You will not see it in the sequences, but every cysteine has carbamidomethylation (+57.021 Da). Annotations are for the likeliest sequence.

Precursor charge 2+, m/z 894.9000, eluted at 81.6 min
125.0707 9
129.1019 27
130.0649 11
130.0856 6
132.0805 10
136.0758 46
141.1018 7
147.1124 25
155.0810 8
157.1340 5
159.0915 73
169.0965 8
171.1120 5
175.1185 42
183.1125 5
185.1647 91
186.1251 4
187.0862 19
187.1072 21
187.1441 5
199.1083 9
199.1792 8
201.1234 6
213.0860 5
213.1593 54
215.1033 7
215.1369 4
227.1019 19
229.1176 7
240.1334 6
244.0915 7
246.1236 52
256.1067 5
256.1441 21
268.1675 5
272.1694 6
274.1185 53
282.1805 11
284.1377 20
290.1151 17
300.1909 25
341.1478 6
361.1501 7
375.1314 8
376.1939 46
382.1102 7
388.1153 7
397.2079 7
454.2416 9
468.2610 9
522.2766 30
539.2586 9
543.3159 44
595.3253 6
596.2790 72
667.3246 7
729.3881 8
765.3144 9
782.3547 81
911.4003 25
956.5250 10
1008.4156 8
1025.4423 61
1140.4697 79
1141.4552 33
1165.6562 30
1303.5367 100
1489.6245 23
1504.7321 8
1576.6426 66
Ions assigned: 136.08 Y immonium; 159.09 W immonium; 169.10 int VS-H2O; 175.12 y1; 185.16 a2; 187.11 int VS; 213.16 b2; 244.09 int NE; 246.12 int SW-CO; 256.11 int SW-H2O; 274.12 int SW; 282.18 b3-H2O; 300.19 b3; 376.19 y3; 468.26 b4-H2O; 539.26 y4; 596.28 y5; 782.35 y6; 911.40 y7; 1008.42 y8-NH3; 1025.44 y8; 1140.47 y9; 1303.54 y10; 1489.62 y11; 1576.64 y12
Top candidate: LVSWYDNEWGYSNR
Reliability: 99%
Other possibilities: none found
PTMs: none
Bonds covered: 11 of 13
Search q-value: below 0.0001
Order taken from the database: L1-V2, S12-N13

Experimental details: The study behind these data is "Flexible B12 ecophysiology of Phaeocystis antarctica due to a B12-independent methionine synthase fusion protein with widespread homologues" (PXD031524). Species sampled: Phaeocystis antarctica. Proteolysis was carried out with trypsin. The spectra were recorded on Q Exactive.